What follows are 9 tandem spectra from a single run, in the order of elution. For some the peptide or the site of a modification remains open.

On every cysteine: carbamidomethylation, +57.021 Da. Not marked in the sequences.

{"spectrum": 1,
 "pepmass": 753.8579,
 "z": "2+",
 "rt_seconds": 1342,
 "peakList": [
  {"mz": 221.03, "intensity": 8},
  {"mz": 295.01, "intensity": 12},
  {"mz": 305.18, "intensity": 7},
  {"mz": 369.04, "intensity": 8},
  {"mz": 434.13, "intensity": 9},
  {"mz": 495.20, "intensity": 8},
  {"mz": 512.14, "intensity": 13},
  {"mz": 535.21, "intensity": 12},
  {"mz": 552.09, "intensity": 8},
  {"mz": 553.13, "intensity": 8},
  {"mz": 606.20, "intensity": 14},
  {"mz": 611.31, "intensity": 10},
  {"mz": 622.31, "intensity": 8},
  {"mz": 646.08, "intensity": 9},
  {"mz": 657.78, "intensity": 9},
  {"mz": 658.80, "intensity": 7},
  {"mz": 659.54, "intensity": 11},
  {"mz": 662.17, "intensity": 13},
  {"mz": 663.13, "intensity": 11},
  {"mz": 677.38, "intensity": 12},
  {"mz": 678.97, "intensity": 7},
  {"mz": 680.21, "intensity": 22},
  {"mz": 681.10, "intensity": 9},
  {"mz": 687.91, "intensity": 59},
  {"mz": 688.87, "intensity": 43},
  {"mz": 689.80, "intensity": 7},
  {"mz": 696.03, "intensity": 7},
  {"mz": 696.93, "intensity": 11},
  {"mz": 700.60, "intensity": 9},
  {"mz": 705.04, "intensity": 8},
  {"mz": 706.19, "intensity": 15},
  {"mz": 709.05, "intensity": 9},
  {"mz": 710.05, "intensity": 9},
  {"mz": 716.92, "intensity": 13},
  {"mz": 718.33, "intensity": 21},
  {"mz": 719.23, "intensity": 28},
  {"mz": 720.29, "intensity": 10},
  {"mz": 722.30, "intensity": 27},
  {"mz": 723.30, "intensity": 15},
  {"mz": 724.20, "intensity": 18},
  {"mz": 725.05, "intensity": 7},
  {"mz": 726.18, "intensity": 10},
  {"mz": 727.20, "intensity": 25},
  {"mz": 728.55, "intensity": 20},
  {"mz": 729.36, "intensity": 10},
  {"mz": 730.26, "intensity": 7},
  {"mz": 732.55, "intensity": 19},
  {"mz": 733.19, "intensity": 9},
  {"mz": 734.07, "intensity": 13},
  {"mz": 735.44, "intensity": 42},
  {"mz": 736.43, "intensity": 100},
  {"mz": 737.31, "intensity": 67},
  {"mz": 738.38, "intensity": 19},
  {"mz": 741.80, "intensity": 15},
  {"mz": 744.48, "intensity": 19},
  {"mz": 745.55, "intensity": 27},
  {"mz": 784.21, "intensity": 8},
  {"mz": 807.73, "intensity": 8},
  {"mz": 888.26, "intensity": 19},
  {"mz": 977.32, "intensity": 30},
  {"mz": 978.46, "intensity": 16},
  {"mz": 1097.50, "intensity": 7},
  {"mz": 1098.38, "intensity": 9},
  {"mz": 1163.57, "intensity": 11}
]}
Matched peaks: nothing assigned
Candidates, best first: no confident match

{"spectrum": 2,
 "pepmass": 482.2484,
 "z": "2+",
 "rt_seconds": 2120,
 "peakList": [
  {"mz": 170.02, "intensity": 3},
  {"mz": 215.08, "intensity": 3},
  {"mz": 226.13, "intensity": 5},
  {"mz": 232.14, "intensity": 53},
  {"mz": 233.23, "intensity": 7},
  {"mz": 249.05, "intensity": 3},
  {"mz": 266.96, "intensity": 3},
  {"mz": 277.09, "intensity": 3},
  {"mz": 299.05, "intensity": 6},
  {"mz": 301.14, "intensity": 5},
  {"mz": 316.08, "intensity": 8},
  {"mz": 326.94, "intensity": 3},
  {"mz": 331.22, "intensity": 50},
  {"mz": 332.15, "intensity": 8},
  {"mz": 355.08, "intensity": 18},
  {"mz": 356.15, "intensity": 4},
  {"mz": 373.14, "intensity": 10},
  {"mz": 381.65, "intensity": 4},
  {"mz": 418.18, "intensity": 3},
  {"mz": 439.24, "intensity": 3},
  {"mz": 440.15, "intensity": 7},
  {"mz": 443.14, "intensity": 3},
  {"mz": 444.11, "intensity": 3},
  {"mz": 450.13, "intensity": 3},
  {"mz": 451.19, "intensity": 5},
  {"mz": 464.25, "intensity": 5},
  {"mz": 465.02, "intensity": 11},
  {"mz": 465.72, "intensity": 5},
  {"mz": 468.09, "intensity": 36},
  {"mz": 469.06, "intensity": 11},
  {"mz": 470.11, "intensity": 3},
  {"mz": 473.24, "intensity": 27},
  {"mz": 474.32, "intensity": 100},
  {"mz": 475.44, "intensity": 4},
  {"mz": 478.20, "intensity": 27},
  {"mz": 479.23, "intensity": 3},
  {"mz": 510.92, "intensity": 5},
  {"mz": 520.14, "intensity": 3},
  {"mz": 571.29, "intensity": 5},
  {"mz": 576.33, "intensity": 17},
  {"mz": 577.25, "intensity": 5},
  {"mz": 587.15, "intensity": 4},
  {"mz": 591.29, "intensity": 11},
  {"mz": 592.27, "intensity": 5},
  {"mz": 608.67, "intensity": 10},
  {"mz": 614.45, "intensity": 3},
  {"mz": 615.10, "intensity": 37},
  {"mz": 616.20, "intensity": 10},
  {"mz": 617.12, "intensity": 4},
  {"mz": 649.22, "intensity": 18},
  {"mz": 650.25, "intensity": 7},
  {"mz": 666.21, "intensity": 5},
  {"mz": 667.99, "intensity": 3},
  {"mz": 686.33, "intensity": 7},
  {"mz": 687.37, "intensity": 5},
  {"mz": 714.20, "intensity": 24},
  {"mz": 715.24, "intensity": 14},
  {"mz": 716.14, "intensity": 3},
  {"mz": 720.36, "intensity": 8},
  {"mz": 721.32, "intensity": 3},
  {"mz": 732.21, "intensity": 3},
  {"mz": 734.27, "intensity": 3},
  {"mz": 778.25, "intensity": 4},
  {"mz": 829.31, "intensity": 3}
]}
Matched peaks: y2-NH3 at 215.08; b2-H2O at 226.13; y2 at 232.14; y3 at 331.22; b3-H2O at 355.08; b3 at 373.14; precursor-H2O++ at 473.24; y4 at 478.20; y4 iso1 at 479.23; y5 at 591.29; y5 iso1 at 592.27; y6 at 720.36; y6 iso1 at 721.32
Candidates, best first: {"ENELFVGR": 0.98}
Precursor error: +0.1 ppm

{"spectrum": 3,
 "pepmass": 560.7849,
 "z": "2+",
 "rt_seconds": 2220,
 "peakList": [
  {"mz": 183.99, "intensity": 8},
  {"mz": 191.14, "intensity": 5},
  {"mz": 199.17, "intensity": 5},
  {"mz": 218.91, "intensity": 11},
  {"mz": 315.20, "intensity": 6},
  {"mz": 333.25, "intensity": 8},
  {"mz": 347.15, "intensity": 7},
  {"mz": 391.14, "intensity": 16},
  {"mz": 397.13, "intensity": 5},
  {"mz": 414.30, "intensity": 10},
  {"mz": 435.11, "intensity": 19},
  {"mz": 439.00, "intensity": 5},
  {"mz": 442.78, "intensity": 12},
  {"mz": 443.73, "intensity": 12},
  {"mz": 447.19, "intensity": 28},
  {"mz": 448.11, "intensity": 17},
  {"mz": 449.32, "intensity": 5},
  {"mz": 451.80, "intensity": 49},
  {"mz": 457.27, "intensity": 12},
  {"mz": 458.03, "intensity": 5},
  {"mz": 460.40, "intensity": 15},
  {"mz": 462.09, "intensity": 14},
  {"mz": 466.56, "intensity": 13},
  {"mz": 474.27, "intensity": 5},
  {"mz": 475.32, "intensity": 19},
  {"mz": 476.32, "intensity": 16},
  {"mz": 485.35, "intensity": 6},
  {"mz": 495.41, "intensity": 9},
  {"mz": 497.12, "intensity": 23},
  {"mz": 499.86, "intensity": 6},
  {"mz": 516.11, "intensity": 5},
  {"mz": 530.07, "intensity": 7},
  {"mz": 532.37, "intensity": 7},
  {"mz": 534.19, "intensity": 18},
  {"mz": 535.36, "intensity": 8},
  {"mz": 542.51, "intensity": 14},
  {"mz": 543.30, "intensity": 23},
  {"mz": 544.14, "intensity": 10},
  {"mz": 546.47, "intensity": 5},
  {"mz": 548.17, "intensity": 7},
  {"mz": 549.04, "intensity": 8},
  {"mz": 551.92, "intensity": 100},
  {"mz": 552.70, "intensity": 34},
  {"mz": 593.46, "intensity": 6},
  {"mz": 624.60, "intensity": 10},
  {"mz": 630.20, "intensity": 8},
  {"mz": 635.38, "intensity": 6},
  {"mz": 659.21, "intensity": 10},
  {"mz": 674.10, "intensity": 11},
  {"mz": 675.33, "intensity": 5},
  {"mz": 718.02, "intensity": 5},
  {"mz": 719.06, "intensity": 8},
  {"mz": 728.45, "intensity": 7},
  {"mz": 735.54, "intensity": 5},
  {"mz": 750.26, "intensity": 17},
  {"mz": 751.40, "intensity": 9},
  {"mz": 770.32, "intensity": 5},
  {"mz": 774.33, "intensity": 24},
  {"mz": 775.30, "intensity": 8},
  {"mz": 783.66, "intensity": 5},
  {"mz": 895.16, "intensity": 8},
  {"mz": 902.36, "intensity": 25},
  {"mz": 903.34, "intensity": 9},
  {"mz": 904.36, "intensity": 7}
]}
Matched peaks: a2 at 191.14; b2 at 218.91; b3 at 347.15; y4 at 447.19; y8++ at 451.80; b4 at 462.09; precursor-H2O++ at 551.92; y6 at 659.21; b7-H2O at 770.32; y7 at 774.33; y7 iso1 at 775.30; y8 at 902.36; y8 iso1 at 903.34
Candidates, best first: {"AFQDVINEGK": 0.70}

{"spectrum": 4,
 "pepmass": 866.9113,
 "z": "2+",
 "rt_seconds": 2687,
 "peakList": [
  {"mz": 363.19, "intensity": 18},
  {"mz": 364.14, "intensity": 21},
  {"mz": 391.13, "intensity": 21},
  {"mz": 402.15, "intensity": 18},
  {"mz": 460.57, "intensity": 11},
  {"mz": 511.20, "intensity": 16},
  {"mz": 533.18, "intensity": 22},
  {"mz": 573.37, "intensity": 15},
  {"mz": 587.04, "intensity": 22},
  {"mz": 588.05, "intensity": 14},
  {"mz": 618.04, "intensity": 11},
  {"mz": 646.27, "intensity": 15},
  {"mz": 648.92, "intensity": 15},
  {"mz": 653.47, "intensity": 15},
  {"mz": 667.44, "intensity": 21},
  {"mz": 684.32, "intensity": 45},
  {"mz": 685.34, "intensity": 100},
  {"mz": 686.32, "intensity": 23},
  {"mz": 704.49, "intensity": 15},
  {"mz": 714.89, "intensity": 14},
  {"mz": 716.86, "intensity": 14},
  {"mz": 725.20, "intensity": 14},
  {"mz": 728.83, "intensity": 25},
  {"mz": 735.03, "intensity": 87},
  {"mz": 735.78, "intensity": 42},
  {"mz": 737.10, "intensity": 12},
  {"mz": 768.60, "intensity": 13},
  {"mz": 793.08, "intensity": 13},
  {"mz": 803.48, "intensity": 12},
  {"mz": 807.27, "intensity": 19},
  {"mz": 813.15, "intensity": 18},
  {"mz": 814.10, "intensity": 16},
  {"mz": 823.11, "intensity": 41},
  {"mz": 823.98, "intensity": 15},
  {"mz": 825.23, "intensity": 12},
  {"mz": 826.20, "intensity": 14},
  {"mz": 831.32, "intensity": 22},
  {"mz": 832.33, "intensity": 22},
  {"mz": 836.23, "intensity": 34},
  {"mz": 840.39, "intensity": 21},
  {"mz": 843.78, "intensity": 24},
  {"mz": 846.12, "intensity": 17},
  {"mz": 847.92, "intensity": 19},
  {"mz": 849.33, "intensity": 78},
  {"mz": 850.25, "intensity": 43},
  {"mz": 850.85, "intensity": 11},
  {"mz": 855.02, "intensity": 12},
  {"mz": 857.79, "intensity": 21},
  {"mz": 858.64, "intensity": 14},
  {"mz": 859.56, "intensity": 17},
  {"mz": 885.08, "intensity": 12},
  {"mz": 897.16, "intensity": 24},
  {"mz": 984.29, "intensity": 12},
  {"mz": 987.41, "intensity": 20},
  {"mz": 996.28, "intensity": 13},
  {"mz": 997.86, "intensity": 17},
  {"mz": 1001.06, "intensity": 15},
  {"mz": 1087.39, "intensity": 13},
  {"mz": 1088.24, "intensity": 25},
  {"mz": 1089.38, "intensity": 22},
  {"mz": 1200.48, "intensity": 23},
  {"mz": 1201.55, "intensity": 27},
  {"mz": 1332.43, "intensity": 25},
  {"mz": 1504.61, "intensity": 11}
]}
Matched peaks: nothing assigned
Candidates, best first: not identified

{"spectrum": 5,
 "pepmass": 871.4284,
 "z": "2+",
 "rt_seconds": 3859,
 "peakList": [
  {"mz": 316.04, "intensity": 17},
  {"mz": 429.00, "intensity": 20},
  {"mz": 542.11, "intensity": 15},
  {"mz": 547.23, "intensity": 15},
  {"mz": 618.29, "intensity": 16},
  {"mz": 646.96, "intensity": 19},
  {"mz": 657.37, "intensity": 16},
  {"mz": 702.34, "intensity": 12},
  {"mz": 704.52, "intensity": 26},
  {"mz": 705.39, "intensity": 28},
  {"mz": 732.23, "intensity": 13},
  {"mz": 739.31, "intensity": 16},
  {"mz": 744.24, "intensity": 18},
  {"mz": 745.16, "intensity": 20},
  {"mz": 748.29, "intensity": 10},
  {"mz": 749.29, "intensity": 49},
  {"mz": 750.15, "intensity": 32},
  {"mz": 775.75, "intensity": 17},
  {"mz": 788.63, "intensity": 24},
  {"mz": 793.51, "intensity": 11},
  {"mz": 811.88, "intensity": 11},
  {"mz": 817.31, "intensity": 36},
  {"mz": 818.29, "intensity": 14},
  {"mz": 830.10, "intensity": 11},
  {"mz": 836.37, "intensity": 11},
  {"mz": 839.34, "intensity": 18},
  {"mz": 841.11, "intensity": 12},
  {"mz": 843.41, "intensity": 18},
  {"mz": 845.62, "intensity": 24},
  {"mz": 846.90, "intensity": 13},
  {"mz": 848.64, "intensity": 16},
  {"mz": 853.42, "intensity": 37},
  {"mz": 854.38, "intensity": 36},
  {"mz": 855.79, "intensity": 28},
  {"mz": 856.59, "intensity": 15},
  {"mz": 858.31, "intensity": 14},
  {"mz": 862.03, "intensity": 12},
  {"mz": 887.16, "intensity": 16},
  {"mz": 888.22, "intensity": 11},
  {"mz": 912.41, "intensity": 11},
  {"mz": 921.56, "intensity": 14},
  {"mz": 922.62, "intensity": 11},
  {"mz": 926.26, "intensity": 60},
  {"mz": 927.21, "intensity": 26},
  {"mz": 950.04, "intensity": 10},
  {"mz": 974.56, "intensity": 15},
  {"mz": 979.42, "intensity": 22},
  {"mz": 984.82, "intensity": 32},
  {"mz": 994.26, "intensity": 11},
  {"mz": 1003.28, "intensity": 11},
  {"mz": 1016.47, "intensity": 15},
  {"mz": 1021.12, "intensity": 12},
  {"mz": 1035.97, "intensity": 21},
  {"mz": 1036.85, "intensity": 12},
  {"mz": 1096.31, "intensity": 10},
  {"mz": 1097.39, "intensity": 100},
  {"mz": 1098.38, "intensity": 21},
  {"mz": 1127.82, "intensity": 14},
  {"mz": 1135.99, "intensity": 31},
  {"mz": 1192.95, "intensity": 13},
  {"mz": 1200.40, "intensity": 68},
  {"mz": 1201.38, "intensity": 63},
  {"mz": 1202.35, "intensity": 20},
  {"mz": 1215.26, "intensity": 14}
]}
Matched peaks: b2 at 316.04; b3 at 429.00; b4 at 542.11; y4 at 547.23; y5 at 618.29; y12++ at 657.37; y7 at 830.10; y8 at 887.16; y8 iso1 at 888.22; b8 at 912.41; y9 at 1016.47; y11 at 1200.40; y11 iso1 at 1201.38
Candidates, best first: {"WEILPSEGPDAPQFR": 0.60}

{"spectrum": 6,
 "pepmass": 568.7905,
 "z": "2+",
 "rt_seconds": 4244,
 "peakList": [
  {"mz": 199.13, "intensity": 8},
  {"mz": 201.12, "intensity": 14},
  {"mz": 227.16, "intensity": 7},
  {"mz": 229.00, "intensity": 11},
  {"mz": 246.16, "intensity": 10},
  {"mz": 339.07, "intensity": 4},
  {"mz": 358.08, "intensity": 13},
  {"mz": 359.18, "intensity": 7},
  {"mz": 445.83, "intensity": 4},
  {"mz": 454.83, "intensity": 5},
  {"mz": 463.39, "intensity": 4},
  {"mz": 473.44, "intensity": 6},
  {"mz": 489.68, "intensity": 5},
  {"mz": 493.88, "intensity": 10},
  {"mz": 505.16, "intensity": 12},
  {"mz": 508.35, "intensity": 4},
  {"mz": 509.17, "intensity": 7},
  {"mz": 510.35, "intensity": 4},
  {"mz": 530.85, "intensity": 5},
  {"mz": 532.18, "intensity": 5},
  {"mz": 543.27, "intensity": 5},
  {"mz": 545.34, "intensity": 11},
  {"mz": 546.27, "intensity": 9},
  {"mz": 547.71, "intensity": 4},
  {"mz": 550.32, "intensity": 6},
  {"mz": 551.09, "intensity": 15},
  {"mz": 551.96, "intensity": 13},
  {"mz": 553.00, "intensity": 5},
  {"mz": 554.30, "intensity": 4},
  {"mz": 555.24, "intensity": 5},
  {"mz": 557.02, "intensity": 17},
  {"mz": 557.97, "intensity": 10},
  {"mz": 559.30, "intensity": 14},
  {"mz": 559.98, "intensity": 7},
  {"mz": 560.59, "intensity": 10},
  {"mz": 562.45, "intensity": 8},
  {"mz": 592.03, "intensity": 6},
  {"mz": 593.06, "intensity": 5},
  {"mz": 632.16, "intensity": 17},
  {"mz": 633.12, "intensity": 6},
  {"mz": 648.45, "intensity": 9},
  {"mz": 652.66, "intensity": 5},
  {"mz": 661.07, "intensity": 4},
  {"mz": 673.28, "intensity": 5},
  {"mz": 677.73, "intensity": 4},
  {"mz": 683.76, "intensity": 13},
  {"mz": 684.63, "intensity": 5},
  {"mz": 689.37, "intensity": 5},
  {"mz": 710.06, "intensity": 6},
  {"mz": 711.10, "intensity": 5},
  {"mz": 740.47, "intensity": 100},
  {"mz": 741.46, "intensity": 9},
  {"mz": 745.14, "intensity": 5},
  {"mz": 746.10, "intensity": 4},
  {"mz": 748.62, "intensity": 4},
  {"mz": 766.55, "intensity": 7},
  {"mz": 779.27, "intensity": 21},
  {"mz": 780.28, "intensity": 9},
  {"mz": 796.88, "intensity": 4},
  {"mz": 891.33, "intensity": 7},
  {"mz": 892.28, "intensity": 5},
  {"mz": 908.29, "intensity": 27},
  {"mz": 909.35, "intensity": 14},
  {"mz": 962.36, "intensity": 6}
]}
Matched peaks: a2 at 201.12; b2 at 229.00; y2 at 246.16; b3 at 358.08; b4 at 505.16; y4 at 545.34; b5 at 592.03; y5 at 632.16; y5 iso1 at 633.12; y6 at 779.27; y6 iso1 at 780.28; y7 at 908.29; y7 iso1 at 909.35; b8 at 962.36
Candidates, best first: {"DIEFSWLAR": 0.95}
Precursor error: +0.2 ppm

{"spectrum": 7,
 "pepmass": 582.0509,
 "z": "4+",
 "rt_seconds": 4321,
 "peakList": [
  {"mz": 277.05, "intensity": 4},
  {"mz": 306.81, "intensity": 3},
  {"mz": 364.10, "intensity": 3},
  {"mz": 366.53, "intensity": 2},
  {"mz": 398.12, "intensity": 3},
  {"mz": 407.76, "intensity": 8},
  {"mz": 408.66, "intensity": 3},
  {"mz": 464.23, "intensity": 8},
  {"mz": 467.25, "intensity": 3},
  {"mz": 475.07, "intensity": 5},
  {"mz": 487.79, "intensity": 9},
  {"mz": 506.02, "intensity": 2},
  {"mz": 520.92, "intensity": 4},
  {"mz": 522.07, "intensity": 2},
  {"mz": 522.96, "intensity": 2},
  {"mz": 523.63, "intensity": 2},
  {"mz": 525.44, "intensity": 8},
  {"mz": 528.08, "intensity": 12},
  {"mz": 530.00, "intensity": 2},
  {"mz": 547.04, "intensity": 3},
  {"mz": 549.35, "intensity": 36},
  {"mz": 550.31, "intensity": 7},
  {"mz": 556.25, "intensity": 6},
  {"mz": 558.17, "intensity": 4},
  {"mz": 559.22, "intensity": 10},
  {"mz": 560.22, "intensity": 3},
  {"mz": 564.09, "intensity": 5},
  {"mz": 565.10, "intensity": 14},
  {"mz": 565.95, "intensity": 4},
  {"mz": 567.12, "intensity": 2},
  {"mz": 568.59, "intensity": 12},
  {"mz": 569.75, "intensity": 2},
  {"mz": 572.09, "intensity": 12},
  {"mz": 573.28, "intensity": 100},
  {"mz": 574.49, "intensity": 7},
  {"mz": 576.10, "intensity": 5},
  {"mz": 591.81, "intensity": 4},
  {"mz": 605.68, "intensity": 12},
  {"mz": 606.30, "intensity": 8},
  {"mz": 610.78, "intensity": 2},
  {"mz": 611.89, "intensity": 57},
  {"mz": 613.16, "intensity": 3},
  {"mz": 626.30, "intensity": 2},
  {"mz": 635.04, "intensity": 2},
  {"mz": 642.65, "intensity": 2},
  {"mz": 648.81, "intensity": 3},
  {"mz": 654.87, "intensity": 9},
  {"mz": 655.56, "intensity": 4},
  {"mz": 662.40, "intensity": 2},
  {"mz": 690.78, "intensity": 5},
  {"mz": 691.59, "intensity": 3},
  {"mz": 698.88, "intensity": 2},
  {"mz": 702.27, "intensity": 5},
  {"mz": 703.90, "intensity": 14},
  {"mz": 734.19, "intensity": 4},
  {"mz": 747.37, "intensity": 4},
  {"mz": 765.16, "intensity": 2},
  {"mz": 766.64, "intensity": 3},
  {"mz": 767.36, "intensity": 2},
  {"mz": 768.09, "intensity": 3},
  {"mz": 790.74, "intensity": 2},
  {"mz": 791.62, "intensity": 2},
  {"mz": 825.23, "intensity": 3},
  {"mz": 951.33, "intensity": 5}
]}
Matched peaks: nothing assigned
Candidates, best first: none found

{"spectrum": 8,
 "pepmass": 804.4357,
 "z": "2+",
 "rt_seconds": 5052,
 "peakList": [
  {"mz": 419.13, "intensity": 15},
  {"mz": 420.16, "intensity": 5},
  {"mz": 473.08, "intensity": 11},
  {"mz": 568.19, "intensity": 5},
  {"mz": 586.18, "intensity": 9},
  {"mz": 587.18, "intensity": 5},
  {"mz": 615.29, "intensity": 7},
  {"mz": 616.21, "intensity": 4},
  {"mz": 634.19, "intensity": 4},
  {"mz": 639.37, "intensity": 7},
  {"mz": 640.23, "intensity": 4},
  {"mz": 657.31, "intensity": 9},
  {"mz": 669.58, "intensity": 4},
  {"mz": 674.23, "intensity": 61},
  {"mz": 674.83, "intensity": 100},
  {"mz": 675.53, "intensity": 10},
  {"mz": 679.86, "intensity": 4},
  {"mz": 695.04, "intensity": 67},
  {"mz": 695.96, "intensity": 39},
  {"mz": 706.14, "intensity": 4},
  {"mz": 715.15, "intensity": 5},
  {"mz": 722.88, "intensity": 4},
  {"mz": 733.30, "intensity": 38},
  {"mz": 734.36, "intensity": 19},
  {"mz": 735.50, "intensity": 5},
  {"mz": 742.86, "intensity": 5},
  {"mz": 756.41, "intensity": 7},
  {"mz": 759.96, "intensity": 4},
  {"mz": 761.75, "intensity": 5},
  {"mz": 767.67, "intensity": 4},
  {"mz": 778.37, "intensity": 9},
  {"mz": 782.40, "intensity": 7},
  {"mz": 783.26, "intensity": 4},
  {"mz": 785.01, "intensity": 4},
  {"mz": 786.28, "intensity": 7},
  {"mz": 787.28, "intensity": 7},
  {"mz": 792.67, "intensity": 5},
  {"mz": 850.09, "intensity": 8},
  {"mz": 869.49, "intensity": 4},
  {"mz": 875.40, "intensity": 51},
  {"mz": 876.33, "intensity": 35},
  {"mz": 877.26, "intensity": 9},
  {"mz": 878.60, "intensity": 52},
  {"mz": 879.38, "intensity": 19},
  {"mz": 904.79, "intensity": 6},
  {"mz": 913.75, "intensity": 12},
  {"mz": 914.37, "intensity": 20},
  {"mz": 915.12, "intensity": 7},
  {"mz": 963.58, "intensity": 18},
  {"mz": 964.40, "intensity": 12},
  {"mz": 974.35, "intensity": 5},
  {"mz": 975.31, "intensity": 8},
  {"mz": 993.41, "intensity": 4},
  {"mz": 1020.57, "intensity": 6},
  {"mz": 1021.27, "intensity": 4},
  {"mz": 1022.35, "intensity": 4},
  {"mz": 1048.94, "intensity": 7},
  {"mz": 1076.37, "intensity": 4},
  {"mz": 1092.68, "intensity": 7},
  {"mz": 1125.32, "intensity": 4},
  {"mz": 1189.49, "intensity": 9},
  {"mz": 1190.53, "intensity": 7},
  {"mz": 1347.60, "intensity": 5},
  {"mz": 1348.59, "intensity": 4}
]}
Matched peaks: y3 at 419.13; y3 iso1 at 420.16; y5 at 615.29; b5 at 634.19; y11++ at 674.83; b6 at 733.30; b6 iso1 at 734.36; y6 at 778.37; y7 at 875.40; y7 iso1 at 876.33; b8-H2O at 975.31; b8 at 993.41; b10 at 1189.49; b10 iso1 at 1190.53; y11 at 1347.60; y11 iso1 at 1348.59
Candidates, best first: {"FLPFEVPYPVPFR": 0.75}

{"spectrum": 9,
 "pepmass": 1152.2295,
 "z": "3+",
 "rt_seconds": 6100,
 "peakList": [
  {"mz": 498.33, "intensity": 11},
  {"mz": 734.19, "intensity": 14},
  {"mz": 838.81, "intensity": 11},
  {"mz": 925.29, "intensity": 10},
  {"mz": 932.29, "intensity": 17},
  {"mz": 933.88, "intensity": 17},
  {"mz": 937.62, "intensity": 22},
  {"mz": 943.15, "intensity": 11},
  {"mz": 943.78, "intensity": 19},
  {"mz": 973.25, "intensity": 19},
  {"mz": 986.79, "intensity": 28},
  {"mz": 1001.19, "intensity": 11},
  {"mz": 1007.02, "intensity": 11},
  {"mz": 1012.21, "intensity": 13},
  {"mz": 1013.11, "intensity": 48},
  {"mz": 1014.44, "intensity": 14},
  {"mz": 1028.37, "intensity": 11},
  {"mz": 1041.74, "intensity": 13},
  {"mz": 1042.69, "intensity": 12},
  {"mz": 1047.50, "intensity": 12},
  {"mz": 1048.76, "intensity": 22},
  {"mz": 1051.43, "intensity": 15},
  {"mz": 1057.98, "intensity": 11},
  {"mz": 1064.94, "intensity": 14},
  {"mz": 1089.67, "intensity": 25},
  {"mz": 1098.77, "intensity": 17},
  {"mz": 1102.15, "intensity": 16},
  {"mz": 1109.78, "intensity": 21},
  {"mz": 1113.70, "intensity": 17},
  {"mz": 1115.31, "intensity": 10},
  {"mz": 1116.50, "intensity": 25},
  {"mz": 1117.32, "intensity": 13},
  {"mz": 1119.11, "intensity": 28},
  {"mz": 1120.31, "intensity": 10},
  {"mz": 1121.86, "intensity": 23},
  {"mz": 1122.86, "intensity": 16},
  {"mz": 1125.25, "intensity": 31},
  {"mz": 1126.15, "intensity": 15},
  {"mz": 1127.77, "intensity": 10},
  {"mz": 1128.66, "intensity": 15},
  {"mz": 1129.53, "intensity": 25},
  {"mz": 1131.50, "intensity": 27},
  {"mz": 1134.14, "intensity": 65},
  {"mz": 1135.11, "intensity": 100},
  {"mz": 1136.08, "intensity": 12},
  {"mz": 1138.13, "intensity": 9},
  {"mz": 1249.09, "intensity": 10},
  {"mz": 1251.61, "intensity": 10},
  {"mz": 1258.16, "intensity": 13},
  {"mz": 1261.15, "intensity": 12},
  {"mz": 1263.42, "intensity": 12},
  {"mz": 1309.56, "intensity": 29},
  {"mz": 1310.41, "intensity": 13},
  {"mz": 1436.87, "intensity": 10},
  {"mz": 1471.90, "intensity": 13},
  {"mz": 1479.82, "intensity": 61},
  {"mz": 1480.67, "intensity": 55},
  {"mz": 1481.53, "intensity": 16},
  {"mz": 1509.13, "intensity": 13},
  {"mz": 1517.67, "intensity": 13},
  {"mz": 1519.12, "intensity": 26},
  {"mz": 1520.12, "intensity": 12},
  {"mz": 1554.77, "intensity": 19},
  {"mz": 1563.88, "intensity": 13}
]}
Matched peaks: nothing assigned
Candidates, best first: no confident match

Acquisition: Proteolysis was carried out with trypsin. These are CID spectra. MS2 resolution: low (0.5 m/z tolerance).